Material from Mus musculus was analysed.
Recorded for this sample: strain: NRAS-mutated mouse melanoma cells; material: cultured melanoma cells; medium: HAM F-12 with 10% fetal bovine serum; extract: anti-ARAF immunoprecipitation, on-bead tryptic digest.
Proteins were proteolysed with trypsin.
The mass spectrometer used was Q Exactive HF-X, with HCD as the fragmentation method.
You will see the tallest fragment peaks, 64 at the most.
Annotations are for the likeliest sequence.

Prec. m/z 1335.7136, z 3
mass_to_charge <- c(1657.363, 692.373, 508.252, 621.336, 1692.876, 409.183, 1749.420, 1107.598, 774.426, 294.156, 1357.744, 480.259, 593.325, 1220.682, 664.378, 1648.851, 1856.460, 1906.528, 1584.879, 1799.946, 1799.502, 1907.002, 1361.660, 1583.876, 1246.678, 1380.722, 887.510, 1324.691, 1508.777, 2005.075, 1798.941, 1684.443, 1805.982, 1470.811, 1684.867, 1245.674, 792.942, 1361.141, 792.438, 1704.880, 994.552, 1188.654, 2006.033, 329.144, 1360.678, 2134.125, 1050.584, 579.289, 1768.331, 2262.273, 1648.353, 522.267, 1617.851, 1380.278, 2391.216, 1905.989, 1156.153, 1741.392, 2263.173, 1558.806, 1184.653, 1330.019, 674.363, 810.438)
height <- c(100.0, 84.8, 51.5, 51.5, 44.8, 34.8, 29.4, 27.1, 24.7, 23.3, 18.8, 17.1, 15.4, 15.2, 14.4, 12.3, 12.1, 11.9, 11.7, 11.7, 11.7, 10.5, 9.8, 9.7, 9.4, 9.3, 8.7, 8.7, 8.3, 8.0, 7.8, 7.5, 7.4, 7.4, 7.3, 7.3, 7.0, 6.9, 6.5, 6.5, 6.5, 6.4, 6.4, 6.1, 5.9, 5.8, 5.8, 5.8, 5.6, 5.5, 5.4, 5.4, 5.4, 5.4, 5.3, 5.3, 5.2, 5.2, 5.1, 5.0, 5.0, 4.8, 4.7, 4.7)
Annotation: 774.426 y6 | 887.510 y7 | 1050.584 y8 | 1107.598 y9 | 1220.682 y10 | 1357.744 y11 | 1470.811 y12 | 1805.982 y15 | 2005.075 y17 | 2134.125 y18 | 2391.216 y20 | 1508.777 y26++ | 1657.363 y29++ | 1692.876 y30++ | 1749.420 y31++ | 1856.460 y33++ | 1905.989 y34++ | 294.156 b3 | 409.183 b4 | 508.252 b5 | 621.336 b6 | 692.373 b7 | 1324.691 b25++ | 1648.353 y29-H2O++ | 1648.851 y29-NH3++ | 674.363 b7-H2O | 1907.002 b35-H2O++ | 480.259 a5 | 664.378 a7 | 1330.019 p-NH3+++ | 329.144 internal EAQ
Sequence: GHVDVLAPTVQELAALEKEAQTSFLHLGYLPNQLFR
Estimated confidence: near certain, 99%
PTMs: none
Calculated monoisotopic mass: 4004.1160 Da
Precursor error: +0.7 ppm
Share of listed intensity explained: 73%
Bonds covered: 18 of 35
Source protein: ATP-dependent RNA helicase DDX1 (Ddx1, Q91VR5)
Observed mass: 4004.119 Da
Order taken from the database: G1-H2, P8-V10, Q11-L16, E17-K18, A20-Q21, T22-F24, P31-R36